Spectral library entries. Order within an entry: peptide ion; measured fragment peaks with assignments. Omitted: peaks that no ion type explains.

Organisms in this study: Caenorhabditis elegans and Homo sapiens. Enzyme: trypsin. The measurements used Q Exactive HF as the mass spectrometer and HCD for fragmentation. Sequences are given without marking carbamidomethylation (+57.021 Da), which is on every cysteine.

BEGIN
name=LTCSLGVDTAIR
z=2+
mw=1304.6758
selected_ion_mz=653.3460
#,m/z,Rel. Int.,ion
1,731.4068,100,y7
2,175.1194,52,y1
3,931.5250,49,y9
4,187.1441,46,a2
5,133.0433,41,imm. C(cam)
6,215.1395,36,b2
7,460.2879,36,y4
8,844.4893,35,y8
9,1091.5563,34,y10
10,575.3153,21,y5
11,674.3829,19,y6
12,158.0927,17,y1-NH3
13,197.1284,17,b2-H2O
END
Estimated probability: 99%

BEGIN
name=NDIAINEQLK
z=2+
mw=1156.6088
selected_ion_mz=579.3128
#,m/z,Rel. Int.,ion
1,230.0772,100,b2
2,86.0971,84,imm. L/I
3,815.4653,53,y7
4,201.1236,48,internal-DI-CO
5,343.1610,40,b3
6,202.0824,37,a2
7,147.1129,25,y1
8,631.3421,24,y5
9,744.4286,22,y6
10,129.1027,22,y1-H2O
11,372.1511,20,internal-NEQ
12,88.0400,15,imm. D
13,87.0559,15,a1
14,244.0927,14,internal-NE
15,185.1282,11,internal-IA
16,928.5443,11,y8
17,84.0813,10,imm. K-NH3
18,371.2274,10,y3-NH3
19,101.0714,10,imm. Q
20,388.2561,10,y3
21,229.1188,10,internal-DI
END
Estimated probability: 99%

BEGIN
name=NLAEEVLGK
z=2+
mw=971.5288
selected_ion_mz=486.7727
#,m/z,Rel. Int.,ion
1,200.1396,100,a2
2,86.0971,55,imm. L/I
3,204.1346,27,y2
4,745.4114,27,y7
5,317.2182,25,y3
6,228.1345,24,b2
7,330.1298,17,internal-AEE
8,129.1025,14,y1-H2O
9,72.0816,13,imm. V
10,429.1986,12,internal-AEEV
11,147.1130,11,y1
12,674.3693,11,y6
13,201.0871,9,internal-AE
14,416.2871,9,y4
15,84.0815,7,imm. K-NH3
16,358.1619,7,internal-EEV
17,130.0862,6,y1-NH3
18,87.0560,6,a1
19,187.1081,6,y2-NH3
20,186.1244,6,y2-H2O
21,259.0937,5,internal-EE
22,299.1719,5,b3
23,545.3357,5,y5
24,211.1084,4,b2-NH3
END
Estimated probability: 99%

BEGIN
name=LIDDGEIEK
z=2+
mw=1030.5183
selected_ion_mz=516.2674
#,m/z,Rel. Int.,ion
1,86.0971,100,imm. L/I
2,199.1807,57,a2
3,805.3585,27,y7
4,417.1254,18,internal-DDGE
5,147.1136,9,y1
6,258.1438,8,y2-H2O
7,276.1558,8,y2
8,575.3053,8,y5
9,129.1026,7,y1-H2O
10,102.0555,7,imm. E
11,227.1758,6,b2
12,389.2407,6,y3
13,88.0399,6,imm. D
14,187.0711,6,internal-GE
15,690.3330,5,y6
16,130.0865,5,y1-NH3
17,288.0815,4,internal-DDG
18,84.0815,4,imm. K-NH3
19,918.4357,3,y8
20,243.1323,3,internal-EI
END
Estimated probability: 99%

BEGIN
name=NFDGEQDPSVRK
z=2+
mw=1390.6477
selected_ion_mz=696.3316
#,m/z,Rel. Int.,ion
1,586.3685,100,y5
2,234.1238,86,a2
3,129.1026,52,y1-H2O
4,147.1130,42,y1
5,120.0810,37,imm. F
6,1130.5477,29,y10
7,262.1193,26,b2
8,1015.5109,22,y9
9,130.0865,19,y1-NH3
10,829.4609,17,y7
11,377.1467,16,b3
12,101.0713,13,imm. Q
13,102.0554,13,imm. E
14,187.0709,11,internal-GE
15,245.0925,11,b2-NH3
16,508.2601,11,y9^2
17,159.0764,8,internal-GE-CO
18,701.3870,8,y6
19,303.2139,8,y2
20,565.7682,8,y10^2
END
Estimated probability: 99%